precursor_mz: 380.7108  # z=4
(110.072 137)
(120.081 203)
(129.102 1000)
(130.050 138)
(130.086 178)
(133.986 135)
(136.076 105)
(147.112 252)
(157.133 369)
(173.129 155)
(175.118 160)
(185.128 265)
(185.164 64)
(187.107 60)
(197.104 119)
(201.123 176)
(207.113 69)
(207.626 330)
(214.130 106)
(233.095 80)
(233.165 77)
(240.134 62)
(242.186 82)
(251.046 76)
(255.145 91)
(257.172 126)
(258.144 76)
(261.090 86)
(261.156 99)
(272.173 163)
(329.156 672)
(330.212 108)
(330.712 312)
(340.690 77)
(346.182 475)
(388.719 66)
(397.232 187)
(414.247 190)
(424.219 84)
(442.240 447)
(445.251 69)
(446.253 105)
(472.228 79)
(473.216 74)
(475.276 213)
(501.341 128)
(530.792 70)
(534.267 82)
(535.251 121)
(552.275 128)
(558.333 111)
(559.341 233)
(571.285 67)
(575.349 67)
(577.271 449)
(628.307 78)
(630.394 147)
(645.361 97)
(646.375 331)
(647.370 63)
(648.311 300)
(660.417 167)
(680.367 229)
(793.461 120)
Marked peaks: 129.10: y1-H2O, 130.09: y1-NH3, 136.08: imm Y, 147.11: y1, 197.10: b2-NH3, 214.13: b2, 261.16: y2, 329.16: b3, 340.69: y5++, 388.72: y6-NH3++, 397.23: y6++, 414.25: a4, 424.22: y3, 442.24: b4, 475.28: y8++, 530.79: y9-H2O++, 534.27: y4-H2O, 535.25: y4-NH3, 552.28: y4, 571.29: b5, 628.31: b6, 680.37: y5, 793.46: y6
Top candidate: GRDIEGVIKQYNK 99%
Modified residues: none; Chemical formula: C66H110N20O21; Theoretical neutral mass: 1518.8154 Da; Error: -0.9 ppm; Share of listed intensity explained: 42%; Precursor neutral mass: 1518.814 Da

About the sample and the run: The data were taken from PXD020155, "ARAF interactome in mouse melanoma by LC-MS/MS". Sample: Mus musculus. Sample conditions: strain: NRAS-mutated mouse melanoma cells; material: cultured melanoma cells; medium: HAM F-12 with 10% fetal bovine serum; extract: anti-ARAF immunoprecipitation, on-bead tryptic digest. Digestion of the proteins employed trypsin. The peptide ions were fragmented by HCD; the mass spectrometer was Q Exactive HF-X.